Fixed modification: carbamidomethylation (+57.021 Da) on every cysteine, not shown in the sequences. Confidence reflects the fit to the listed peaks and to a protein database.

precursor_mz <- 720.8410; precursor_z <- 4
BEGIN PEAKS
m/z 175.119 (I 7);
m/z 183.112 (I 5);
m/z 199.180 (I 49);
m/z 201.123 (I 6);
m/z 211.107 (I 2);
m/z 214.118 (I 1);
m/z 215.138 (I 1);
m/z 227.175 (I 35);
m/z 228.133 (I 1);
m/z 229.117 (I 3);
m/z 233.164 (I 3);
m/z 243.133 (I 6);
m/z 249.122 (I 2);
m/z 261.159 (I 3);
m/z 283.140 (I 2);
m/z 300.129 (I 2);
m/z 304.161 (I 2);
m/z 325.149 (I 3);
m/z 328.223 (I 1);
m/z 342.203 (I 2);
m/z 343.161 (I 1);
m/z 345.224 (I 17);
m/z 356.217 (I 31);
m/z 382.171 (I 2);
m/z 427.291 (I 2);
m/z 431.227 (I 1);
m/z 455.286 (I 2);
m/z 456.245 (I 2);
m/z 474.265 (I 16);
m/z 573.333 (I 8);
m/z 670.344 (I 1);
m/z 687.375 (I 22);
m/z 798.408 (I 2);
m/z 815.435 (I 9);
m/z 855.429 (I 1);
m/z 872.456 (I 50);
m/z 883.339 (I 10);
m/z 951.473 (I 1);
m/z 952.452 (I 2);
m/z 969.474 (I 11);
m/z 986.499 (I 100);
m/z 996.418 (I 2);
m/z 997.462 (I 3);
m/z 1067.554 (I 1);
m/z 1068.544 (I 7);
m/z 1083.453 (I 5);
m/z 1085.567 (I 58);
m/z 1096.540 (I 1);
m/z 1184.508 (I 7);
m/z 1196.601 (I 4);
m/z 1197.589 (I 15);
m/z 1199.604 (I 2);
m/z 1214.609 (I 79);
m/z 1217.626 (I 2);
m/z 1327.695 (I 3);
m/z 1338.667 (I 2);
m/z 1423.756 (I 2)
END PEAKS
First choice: no peptide assigned
Observed mass: 2879.335 Da

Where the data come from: The biological material was derived from Homo sapiens. enzyme=trypsin. The spectra were recorded on Q Exactive.